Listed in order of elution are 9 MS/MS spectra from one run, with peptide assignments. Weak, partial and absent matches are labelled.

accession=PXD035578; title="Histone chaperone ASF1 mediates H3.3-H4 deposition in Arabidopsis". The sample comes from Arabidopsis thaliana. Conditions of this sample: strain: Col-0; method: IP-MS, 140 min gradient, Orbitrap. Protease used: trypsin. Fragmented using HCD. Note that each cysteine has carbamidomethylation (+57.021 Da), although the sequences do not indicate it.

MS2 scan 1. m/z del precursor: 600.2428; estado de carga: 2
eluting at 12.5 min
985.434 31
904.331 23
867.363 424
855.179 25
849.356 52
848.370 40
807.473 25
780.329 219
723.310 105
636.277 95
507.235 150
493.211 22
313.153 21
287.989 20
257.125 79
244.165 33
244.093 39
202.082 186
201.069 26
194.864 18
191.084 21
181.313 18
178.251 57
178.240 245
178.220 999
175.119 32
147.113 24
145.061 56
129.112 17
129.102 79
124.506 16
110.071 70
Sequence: SGGMSGSEGGMSR 99%
Neutral mass: 1198.471 Da
Specificity: one end was not made by the enzyme
Order not fixed by the main ion series: S1-G2, G9-S12
Assignments:
b2: 145.061
y1: 175.119
b3: 202.082
internal EGG: 244.093
y5: 507.235
y6: 636.277
y7: 723.310
y8: 780.329
y9-H2O: 849.356
y9: 867.363

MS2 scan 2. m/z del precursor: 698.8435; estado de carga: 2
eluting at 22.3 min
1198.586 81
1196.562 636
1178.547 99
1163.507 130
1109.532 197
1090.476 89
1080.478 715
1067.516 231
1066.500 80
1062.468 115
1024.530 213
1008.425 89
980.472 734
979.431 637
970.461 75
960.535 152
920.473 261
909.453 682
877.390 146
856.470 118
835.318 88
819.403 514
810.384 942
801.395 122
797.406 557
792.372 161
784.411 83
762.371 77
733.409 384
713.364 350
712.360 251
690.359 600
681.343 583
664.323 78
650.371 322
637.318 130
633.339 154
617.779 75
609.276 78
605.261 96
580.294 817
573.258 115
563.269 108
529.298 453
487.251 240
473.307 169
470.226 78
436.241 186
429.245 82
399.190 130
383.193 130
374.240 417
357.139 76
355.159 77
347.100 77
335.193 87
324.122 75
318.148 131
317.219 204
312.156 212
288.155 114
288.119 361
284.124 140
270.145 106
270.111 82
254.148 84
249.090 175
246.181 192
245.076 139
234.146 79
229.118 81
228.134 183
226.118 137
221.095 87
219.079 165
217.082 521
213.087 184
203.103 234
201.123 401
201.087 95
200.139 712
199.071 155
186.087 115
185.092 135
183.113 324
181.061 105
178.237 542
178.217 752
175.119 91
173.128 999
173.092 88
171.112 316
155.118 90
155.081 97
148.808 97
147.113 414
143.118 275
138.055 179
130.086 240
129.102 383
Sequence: SISEAVETPGHNR 99%
Neutral mass: 1395.672 Da
Specificity: one end was not made by the enzyme
Order not fixed by the main ion series: S1-I2, E4-A5, P9-N12
Assignments:
a2: 173.128
y1: 175.119
b2-H2O: 183.113
b2: 201.123
b3-H2O: 270.145
internal SEA: 288.119
b3: 288.155
b4-H2O: 399.190
b5-H2O: 470.226
y5-NH3: 563.269
y5: 580.294
y6: 681.343
y7-H2O: 792.372
y7: 810.384
y8: 909.453
y10: 1109.532
y11-H2O: 1178.547
y11: 1196.562

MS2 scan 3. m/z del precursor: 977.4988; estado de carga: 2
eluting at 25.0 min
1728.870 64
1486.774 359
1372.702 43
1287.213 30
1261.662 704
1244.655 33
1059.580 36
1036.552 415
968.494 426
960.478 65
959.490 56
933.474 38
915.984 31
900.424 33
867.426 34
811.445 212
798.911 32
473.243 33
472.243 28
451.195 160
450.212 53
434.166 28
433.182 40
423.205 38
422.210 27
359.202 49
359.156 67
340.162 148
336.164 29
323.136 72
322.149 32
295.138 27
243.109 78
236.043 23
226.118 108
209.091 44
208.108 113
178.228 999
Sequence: QPNQPQPQPQPQQVRPS 90%
Neutral mass: 1952.983 Da
Specificity: one end was not made by the enzyme
Order not fixed by the main ion series: Q1-P2, P5-Q6, P7-Q8, P9-Q10, P11-V14, R15-S17
Assignments:
b2-H2O: 208.108
b2-NH3: 209.091
b2: 226.118
internal NQ: 243.109
b3-H2O: 322.149
b3-NH3: 323.136
b3: 340.162
y3: 359.202
b4-H2O: 450.212
b4-NH3: 451.195
y14-H2O++: 798.911
y7: 811.445
b8-H2O: 900.424
precursor-H2O++: 968.494
y9: 1036.552
y11: 1261.662
y12-NH3: 1372.702
y13: 1486.774
y15: 1728.870

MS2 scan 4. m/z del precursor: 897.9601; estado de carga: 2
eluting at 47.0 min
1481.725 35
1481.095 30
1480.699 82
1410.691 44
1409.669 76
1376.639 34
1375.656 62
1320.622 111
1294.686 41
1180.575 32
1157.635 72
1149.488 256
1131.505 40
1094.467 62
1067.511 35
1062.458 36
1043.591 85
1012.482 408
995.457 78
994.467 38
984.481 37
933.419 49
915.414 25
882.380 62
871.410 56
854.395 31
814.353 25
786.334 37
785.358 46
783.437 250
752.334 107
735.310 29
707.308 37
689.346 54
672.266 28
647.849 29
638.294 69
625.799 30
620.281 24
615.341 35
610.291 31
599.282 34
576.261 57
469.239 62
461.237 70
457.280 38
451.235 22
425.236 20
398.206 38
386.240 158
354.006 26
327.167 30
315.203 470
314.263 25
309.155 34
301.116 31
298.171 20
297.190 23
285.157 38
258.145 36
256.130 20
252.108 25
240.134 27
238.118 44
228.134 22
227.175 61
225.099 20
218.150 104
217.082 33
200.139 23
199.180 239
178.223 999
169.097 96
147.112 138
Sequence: INGESHNFLPASAAAPAK 99%
Neutral mass: 1793.906 Da
Specificity: one end was not made by the enzyme
Order not fixed by the main ion series: I1-N2, E4-S5, F8-L9, P10-A11, S12-A13
Assignments:
y1: 147.112
internal PA: 169.097
a2: 200.139
internal ES: 217.082
y2: 218.150
internal SH: 225.099
b2: 228.134
internal PAS-H2O: 238.118
internal AAP: 240.134
internal HN: 252.108
internal PAS: 256.130
b3: 285.157
y3-H2O: 297.190
y3-NH3: 298.171
internal NGE: 301.116
y3: 315.203
internal PASA: 327.167
y4: 386.240
internal PASAA: 398.206
y5: 457.280
internal PASAAA: 469.239
a6: 610.291
y7: 615.341
b6-H2O: 620.281
b12-NH3++: 625.799
b6: 638.294
y13++: 647.849
b7-NH3: 735.310
b7: 752.334
y9: 783.437
b8-NH3: 882.380
b9-H2O: 994.467
b9-NH3: 995.457
b9: 1012.482
y11: 1043.591
y12: 1157.635
b11: 1180.575
y13: 1294.686
b13-H2O: 1320.622
b14: 1409.669
b15: 1480.699

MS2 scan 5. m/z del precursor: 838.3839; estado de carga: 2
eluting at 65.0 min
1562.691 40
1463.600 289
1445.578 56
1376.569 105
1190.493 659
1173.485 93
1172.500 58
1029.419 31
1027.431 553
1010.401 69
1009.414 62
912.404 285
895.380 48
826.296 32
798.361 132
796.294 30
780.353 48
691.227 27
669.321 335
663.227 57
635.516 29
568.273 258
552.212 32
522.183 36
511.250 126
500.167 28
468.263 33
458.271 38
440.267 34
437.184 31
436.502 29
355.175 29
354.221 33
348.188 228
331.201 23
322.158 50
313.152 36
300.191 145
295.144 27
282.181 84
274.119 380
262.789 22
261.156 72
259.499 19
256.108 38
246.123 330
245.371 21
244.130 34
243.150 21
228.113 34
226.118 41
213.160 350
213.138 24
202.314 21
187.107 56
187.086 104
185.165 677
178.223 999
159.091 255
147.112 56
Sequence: CPRPMCYKAYGSGK selected as M+1 45%
Neutral mass: 1674.753 Da (M+1 peak)
Assignments:
y1: 147.112
y2-NH3: 187.107
y4: 348.188
b4: 511.250

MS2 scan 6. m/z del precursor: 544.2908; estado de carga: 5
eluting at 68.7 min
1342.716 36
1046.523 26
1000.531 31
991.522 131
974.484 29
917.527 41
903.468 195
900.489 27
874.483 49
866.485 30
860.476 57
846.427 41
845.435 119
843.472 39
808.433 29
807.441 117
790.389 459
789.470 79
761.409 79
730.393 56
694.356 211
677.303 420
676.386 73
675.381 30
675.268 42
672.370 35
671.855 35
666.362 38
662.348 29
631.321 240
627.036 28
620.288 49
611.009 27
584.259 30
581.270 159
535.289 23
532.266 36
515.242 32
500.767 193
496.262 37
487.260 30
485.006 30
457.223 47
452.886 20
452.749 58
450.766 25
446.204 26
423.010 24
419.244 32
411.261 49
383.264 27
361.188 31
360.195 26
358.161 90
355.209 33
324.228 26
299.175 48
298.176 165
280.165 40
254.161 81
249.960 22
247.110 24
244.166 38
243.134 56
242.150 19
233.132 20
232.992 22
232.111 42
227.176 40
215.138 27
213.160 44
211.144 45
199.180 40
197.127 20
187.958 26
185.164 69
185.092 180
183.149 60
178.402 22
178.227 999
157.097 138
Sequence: RPTCCVLVM[+15.9949]LKPAKGDLTAEELAK selected as M+1 45%
Neutral mass: 2716.418 Da (M+1 peak)
Assignments:
b2: 254.161
b3: 355.209
b4: 515.242
y13++: 671.855
b5: 675.268
y7: 761.409
y8: 874.483
y10: 1046.523
y13: 1342.716

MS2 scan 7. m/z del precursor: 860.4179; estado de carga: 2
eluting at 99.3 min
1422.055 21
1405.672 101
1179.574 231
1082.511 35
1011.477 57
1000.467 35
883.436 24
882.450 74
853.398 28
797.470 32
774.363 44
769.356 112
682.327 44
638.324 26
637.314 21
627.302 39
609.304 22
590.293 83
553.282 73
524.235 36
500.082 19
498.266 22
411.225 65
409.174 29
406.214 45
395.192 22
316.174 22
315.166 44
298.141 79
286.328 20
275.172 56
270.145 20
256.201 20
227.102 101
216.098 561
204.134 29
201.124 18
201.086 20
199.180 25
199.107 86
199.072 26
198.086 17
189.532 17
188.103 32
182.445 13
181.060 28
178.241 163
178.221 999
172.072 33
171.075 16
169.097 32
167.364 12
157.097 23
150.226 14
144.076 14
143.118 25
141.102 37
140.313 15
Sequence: unidentified
Neutral mass: 1718.821 Da

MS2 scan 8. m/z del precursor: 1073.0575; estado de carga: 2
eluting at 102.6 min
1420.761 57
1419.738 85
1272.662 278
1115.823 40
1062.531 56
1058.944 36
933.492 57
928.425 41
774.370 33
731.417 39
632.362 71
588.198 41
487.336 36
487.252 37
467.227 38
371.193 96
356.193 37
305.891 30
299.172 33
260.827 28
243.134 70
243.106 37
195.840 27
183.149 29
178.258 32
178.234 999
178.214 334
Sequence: IEQLGGQFPIESDVTGEVVK 90%
Neutral mass: 2144.100 Da
Specificity: one end was not made by the enzyme
Order not fixed by the main ion series: I1-E2, L4-Q7, P9-I10, S12-V14, T15-K20
Assignments:
b2: 243.134
internal QLG: 299.172
internal QLGG: 356.193
b3: 371.193
internal FPIE: 487.252
y6: 632.362
y9: 933.492
y10: 1062.531
y12: 1272.662
y13: 1419.738

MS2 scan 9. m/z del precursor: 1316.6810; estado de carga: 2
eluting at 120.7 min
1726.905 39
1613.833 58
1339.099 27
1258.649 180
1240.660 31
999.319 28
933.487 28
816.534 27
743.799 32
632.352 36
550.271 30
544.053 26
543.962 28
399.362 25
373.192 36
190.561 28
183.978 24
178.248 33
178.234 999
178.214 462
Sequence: VLCYIEQLGGQIPVESDVSGEIVK 90%
Neutral mass: 2631.347 Da
Specificity: one end was not made by the enzyme
Order not fixed by the main ion series: V1-C3, Y4-Q7, G9-I12, P13-E15, S16-V18, S19-K24
Assignments:
b3: 373.192
y6: 632.352
y9: 933.487
y12-H2O: 1240.660
y12: 1258.649
y16: 1613.833
y17: 1726.905